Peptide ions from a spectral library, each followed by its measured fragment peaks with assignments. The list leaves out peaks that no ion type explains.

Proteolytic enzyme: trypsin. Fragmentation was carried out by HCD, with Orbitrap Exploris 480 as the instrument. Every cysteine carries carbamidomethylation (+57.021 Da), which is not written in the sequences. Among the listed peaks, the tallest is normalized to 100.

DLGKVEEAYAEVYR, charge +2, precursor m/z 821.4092
136.076;4.6 "Y immonium"|175.119;10.0 "y1+"
186.124;75.8 "internal GK"|201.123;22.6 "a2+"
229.118;11.6 "b2+"|285.192;3.8 "internal GKV"
286.140;3.6 "b3+"|299.208;3.2 "internal LGK"
321.156;2.9 "y2-NH3+"|330.129;1.2 "internal EEA"
338.183;4.3 "y2+"|357.213;1.3 "internal KVE"
396.224;5.8 "b4-H2O+"|398.275;3.4 "internal LGKV"
414.235;11.3 "b4+"|437.251;8.6 "y3+"
485.308;5.3 "a5+"|495.292;11.8 "b5-H2O+"
513.303;27.4 "b5+"|566.292;5.9 "y4+"
637.330;12.5 "y5+"|642.346;6.1 "b6+"
678.843;8.7 "y11++"|707.353;11.7 "y12++"
763.894;5.1 "y13++"|771.387;2.5 "b7+"
800.393;22.0 "y6+"|812.404;3.6 "precursor-H2O++"
842.426;1.9 "b8+"|871.432;30.9 "y7+"
982.461;2.8 "y8-H2O+"|983.453;3.0 "y8-NH3+"
1000.473;38.0 "y8+"|1005.490;1.4 "b9+"
1076.524;1.5 "b10+"|1111.505;7.6 "y9-H2O+"
1129.515;100.0 "y9+"|1228.584;86.6 "y10+"
1356.677;3.4 "y11+"|1413.701;8.2 "y12+"
How sure: 0.99

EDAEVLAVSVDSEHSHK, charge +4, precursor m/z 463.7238
110.071;54.6 "H immonium"|129.102;62.1 "y1-H2O+"
130.086;23.1 "y1-NH3+"|147.113;43.2 "y1+"
217.082;11.0 "a2+"|240.135;13.4 "internal AVS-H2O"
245.077;12.0 "b2+"|258.146;10.2 "internal AVS"
266.161;10.6 "y2-H2O+"|284.173;16.5 "y2+"
298.104;24.6 "b3-H2O+"|300.155;14.9 "internal AEV"
302.134;10.8 "internal SVD"|316.113;27.7 "b3+"
362.672;12.9 "y6++"|371.203;14.0 "y3+"
411.181;18.1 "y7-H2O++"|415.183;18.7 "internal DAEV"
420.186;30.3 "y7++"|427.146;47.8 "b4-H2O+"
445.156;46.0 "b4+"|469.719;31.0 "y8++"
504.229;26.5 "y9-H2O++"|508.263;16.4 "y4+"
513.236;98.7 "y9++"|526.214;23.0 "b5-H2O+"
544.225;35.2 "b5+"|562.770;26.5 "y10++"
598.286;17.9 "y11++"|639.299;10.3 "b6-H2O+"
657.306;14.4 "b6+"|724.337;35.0 "y6+"
821.352;20.3 "y7-H2O+"|839.364;100.0 "y7+"
938.429;18.7 "y8+"|1007.456;9.4 "y9-H2O+"
1025.464;44.3 "y9+"
How sure: 0.99

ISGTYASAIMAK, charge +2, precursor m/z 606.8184
129.102;40.4 "y1-H2O+"|130.086;14.5 "y1-NH3+"
136.076;14.5 "Y immonium"|147.113;49.1 "y1+"
173.128;31.5 "a2+"|183.114;2.0 "b2-H2O+"
201.123;100.0 "b2+"|218.150;2.2 "y2+"
240.135;2.7 "b3-H2O+"|272.161;2.0 "internal SAI"
349.191;3.5 "y3+"|533.310;2.2 "y5+"
620.345;5.1 "y6+"|691.380;5.3 "y7+"
854.447;4.1 "y8+"|1099.543;6.2 "y11+"
How sure: 0.99

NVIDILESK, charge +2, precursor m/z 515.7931
129.102;7.6 "y1-H2O+"|130.086;3.0 "y1-NH3+"
147.113;6.0 "y1+"|185.165;3.3 "internal VI-CO"
186.124;100.0 "a2+"|199.180;1.6 "internal IL-CO"
201.123;3.5 "internal ID-CO"|213.160;1.8 "internal VI"
214.119;26.9 "b2+"|215.138;1.8 "internal LE-CO"
216.134;2.8 "y2-H2O+"|227.176;2.3 "internal IL"
229.119;8.7 "internal ID"|234.145;16.4 "y2+"
243.134;5.2 "internal LE"|327.203;2.6 "b3+"
330.165;1.8 "internal LES"|342.202;16.9 "internal IDI"
345.177;11.2 "y3-H2O+"|356.218;2.0 "internal ILE"
363.187;10.1 "y3+"|442.228;1.2 "b4+"
443.249;1.4 "internal ILES"|455.286;3.3 "internal IDIL"
458.261;1.1 "y4-H2O+"|471.244;8.7 "internal DILE"
476.271;14.6 "y4+"|589.355;13.4 "y5+"
686.374;1.8 "y6-H2O+"|704.382;26.1 "y6+"
799.455;2.0 "y7-H2O+"|817.466;43.2 "y7+"
916.534;1.0 "y8+"
How sure: 0.99